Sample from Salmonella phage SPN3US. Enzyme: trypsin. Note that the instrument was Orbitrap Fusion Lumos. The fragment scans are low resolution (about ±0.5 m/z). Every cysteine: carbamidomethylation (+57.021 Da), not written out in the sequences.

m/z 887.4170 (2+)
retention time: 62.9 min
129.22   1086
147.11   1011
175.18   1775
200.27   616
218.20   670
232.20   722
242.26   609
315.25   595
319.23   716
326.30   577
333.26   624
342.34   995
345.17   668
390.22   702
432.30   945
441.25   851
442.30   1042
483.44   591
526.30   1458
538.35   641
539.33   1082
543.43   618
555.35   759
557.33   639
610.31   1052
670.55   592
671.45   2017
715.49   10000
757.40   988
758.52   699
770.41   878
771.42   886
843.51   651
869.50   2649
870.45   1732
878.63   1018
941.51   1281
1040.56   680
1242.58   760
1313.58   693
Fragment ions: 175.18 -> y1, 232.20 -> b2, 315.25 -> b3-H2O, 333.26 -> b3, 539.33 -> y4, 610.31 -> y5, 757.40 -> y6, 870.45 -> y7, 878.63 -> p-H2O^2+, 941.51 -> y8, 1040.56 -> y9, 1242.58 -> y11, 1313.58 -> y12
Assignment: ACTQASDVALFAYNSR
Conf.: high
Modified residues: only the fixed ones | Formula: C75H116N22O26S | Calculated mass: 1772.8152 Da | Observed mass: 1772.819 Da | Order not fixed by the main ion series: A1-C2, S6-D7, Y13-S15